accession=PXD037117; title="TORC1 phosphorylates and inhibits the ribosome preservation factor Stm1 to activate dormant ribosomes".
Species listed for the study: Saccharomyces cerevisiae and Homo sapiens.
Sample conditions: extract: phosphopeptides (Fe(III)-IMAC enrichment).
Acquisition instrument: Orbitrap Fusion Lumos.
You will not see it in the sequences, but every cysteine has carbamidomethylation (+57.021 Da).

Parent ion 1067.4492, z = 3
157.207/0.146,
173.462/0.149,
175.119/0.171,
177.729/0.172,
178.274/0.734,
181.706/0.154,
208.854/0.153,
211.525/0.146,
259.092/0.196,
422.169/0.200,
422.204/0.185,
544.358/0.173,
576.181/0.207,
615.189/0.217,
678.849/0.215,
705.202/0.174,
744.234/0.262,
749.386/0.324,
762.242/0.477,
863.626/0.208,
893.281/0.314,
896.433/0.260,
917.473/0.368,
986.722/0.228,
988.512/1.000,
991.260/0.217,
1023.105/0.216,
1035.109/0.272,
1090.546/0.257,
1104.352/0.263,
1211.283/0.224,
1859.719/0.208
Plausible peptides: not identified
Observed mass: 3199.326 Da